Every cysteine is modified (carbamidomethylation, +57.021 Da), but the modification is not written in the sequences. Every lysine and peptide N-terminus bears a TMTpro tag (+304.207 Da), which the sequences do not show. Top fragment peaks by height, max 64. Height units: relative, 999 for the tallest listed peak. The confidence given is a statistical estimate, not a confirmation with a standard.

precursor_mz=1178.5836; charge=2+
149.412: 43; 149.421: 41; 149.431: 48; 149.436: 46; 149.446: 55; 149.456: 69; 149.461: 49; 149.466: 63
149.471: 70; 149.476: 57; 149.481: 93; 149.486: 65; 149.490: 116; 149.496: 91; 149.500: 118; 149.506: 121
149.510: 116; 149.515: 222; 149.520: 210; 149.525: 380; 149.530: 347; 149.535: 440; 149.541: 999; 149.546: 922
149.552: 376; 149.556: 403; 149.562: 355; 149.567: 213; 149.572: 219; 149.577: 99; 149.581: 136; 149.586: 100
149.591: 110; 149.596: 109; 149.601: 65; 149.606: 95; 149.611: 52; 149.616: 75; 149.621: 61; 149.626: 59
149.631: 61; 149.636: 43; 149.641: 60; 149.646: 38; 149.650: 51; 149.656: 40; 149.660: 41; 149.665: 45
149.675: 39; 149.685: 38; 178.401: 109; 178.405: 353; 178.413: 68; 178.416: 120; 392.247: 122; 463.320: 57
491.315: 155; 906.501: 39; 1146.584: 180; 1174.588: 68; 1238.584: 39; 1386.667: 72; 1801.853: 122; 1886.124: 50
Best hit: SVPGFNPDSM(+15.99)CESQVIIR
Confidence: 0.60
Measured neutral mass: 2355.153 Da
Marked peaks: 392.247: b1 | 463.320: a2 | 491.315: b2 | 906.501: b6 | 1146.584: prec-64^2 | 1174.588: y10-64 | 1238.584: y10 | 1386.667: y12-64 | 1801.853: y16-64

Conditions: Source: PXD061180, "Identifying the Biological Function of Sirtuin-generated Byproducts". Biological source: Homo sapiens. Experimental condition: strain: HCT116; material: cell lysate; extract: soluble fraction after 48-58 °C heat gradient; multiplexed treatments: water control, O-acetyl-ADP-ribose, ADP-ribose, nicotinamide, NAD, AMP (1 mM each). Enzymatic digestion was performed using trypsin. Instrument: Orbitrap Fusion Lumos (fragmentation by HCD).